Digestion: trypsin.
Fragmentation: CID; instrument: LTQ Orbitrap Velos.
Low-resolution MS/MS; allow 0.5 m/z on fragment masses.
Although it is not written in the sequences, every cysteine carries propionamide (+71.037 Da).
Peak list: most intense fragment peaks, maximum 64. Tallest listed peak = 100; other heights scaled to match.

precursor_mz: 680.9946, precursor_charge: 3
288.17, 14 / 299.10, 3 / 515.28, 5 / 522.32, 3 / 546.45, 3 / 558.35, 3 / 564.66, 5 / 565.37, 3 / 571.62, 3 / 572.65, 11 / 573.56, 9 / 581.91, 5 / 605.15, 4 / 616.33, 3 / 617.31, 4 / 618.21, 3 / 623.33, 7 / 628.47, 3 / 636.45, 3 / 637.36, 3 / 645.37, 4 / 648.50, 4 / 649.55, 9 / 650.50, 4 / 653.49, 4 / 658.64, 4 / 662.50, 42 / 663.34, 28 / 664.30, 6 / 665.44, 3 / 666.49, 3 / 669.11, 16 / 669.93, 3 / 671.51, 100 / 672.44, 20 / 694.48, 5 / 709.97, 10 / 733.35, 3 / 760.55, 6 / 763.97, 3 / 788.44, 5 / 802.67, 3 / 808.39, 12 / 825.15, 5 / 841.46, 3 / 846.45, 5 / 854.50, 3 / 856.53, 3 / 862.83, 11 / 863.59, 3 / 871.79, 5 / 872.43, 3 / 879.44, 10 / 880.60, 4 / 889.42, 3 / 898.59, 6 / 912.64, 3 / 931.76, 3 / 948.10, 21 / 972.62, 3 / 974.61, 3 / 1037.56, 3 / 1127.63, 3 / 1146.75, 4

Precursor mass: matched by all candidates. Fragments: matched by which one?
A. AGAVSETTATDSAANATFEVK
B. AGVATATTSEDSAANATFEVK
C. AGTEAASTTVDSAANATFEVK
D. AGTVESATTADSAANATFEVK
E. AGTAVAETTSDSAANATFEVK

The answer is AGAVSETTATDSAANATFEVK, option A. Matched b and y ion counts: 14 for A, 11 for B, 8 for C, 10 for D and 8 for E.

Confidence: 99%
Annotated peaks:
- 299.10: b4
- 515.28: b6
- 522.32: y4
- 572.65: b13-H2O²⁺
- 616.33: b7
- 617.31: b14²⁺
- 623.33: y5
- 662.50: y13²⁺
- 694.48: y6
- 709.97: b16²⁺
- 763.97: y15²⁺
- 788.44: b9
- 808.39: y7
- 862.83: y17-H2O²⁺
- 879.44: y8
- 880.60: y8 iso1
- 889.42: b10
- 948.10: b20²⁺ or y19-H2O²⁺
- 1037.56: y10